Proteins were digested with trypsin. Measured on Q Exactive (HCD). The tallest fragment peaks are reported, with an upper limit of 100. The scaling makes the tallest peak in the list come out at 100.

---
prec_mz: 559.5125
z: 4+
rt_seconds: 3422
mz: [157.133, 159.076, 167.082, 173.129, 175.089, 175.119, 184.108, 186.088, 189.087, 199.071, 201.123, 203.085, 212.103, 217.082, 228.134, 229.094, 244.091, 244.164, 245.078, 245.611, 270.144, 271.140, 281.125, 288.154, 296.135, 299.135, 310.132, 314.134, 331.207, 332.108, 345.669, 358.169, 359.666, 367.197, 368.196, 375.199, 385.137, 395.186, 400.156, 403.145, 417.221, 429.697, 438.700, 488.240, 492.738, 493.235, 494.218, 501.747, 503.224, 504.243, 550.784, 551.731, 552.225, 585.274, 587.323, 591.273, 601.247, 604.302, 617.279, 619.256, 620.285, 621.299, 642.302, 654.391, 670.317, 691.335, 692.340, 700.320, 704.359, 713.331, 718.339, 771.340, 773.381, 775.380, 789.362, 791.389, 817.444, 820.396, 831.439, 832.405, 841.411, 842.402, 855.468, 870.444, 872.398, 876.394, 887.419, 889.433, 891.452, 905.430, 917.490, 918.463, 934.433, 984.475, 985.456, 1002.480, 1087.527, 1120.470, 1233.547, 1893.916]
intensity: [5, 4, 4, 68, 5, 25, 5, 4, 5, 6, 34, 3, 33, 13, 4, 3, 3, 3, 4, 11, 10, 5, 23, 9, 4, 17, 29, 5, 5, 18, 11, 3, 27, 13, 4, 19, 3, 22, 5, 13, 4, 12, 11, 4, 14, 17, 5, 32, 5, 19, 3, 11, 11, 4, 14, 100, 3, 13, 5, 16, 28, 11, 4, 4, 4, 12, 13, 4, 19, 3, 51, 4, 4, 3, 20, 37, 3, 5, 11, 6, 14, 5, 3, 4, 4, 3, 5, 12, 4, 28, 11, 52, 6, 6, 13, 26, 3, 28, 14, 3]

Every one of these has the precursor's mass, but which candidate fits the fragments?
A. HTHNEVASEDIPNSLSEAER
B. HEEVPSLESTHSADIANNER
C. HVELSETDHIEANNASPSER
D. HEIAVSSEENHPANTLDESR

A = HTHNEVASEDIPNSLSEAER. The b and y ion matches total 22 for A, 1 for B, 2 for C and 6 for D.

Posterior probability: 99%
Peak identities: {"internal AS": 159.076, "internal SL-CO": 173.129, "y1+": 175.119, "internal PN-CO": 184.108, "internal SE-CO": 189.087, "internal SE-H2O": 199.071, "internal SL": 201.123, "internal PN": 212.103, "internal SE": 217.082, "internal NE": 244.091, "internal ED": 245.078, "b4++": 245.611, "internal SLS-H2O": 270.144, "internal PNS-H2O": 281.125, "internal SLS": 288.154, "y5++": 296.135, "internal PNS": 299.135, "b5++": 310.132, "internal SED": 332.108, "b6++": 359.666, "y3+": 375.199, "b7++": 395.186, "internal ASED": 403.145, "b8-H2O++": 429.697, "b8++": 438.700, "y9-H2O++": 492.738, "y9-NH3++": 493.235, "b9-H2O++": 494.218, "y9++": 501.747, "b9++": 503.224, "y4+": 504.243, "b10-H2O++": 551.731, "b10-NH3++": 552.225, "y5+": 591.273, "b5-H2O+": 601.247, "b11++": 617.279, "b5+": 619.256, "b6-H2O+": 700.320, "y6+": 704.359, "y7-H2O+": 773.381, "b7+": 789.362, "y7+": 791.389, "b8+": 876.394, "y8-H2O+": 887.419, "y8+": 905.430, "y9-H2O+": 984.475, "y9-NH3+": 985.456, "y9+": 1002.480, "b10+": 1120.470, "b11+": 1233.547}